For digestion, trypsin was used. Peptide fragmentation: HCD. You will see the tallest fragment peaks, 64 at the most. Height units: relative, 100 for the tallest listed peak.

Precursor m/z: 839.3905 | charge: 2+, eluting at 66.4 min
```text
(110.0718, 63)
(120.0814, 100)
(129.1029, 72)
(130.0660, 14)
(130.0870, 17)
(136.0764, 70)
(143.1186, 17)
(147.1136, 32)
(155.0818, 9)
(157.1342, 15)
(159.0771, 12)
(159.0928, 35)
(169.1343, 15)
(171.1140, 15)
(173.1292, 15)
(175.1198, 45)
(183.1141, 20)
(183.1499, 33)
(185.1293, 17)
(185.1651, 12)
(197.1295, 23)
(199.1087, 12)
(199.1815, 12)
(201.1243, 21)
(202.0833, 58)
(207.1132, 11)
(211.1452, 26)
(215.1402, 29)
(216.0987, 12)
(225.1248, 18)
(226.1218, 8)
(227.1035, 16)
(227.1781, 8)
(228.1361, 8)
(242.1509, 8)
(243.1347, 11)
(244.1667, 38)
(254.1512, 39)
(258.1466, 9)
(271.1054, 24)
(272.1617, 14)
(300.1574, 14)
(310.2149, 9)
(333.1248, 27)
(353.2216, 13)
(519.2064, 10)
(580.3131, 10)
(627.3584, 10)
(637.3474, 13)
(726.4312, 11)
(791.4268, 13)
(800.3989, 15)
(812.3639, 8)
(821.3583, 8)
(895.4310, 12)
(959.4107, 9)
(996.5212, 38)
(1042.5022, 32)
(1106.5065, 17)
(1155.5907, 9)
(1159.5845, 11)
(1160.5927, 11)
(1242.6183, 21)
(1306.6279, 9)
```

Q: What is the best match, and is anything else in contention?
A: SNMWYPVYGPLVHD [0.99]

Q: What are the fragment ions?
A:
110.0718: Imm-H
136.0764: Imm-Y
159.0928: Imm-W
202.0833: b2
271.1054: y2
310.2149: int(PLV)
333.1248: b3
519.2064: b4
580.3131: y5
627.3584: int(PVYGPL)
800.3989: y7
996.5212: y9
1159.5845: y10
1160.5927: y10 isotope
Likely co-fragmented peptide: ISAVSIFFETM[Oxidation]PYR (2+), giving y1 175.1198, b2 201.1243, b3 272.1617, y6 812.3639, y8 1106.5065, b11 1242.6183, y10 1306.6279